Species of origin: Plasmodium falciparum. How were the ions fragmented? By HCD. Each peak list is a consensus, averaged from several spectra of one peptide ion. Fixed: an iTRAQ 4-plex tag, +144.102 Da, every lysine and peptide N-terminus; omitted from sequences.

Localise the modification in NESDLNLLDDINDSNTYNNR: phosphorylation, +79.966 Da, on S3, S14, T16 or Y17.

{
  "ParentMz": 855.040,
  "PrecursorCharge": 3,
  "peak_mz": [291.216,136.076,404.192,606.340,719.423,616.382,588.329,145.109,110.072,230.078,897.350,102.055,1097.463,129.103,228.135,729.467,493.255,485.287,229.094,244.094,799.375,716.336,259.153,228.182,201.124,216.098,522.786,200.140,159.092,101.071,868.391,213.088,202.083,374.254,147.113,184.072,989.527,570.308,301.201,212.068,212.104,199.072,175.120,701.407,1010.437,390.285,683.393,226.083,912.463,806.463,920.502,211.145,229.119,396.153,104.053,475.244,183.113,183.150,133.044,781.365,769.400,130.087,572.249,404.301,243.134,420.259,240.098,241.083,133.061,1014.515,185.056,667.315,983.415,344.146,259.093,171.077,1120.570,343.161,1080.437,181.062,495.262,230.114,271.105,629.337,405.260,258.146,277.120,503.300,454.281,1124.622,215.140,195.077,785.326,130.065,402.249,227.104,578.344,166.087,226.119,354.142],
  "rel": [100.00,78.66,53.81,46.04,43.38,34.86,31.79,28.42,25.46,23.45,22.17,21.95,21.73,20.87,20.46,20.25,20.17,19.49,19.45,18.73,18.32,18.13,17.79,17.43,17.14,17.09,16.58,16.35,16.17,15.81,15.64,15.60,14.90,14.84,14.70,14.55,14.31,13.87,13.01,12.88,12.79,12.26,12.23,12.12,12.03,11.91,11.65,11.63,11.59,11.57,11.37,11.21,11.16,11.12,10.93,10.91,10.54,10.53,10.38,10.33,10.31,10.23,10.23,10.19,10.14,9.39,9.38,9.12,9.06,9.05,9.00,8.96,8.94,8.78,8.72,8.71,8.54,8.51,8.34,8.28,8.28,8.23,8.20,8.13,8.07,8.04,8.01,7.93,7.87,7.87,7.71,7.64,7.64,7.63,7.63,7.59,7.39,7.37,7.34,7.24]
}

The observation of y7+ at 868.391, b6+ at 897.350 and y9+ at 1097.463 is consistent with S3 and inconsistent with S14. Evidence: y7+ at 868.391, b6+ at 897.350 and y9+ at 1097.463. Fits S3. Does not fit T16. y7+ at 868.391, b6+ at 897.350 and y9+ at 1097.463 can be matched with the modification on S3, but not with it on Y17. Modified at S3: NES(ph)DLNLLDDINDSNTYNNR.

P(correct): 0.99
Annotation:
- immonium E, 102.055
- immonium Y, 136.076
- cleaved tag, 145.109
- y1+, 175.120
- b1+, 259.153
- b4-H3PO4+, 572.249
- y5+, 667.315
- y6+, 781.365
- b6-H3PO4+, 799.375
- y7+, 868.391
- b6+, 897.350
- b7-H3PO4+, 912.463
- y8+, 983.415
- b7+, 1010.437
- y9-NH3+, 1080.437
- y9+, 1097.463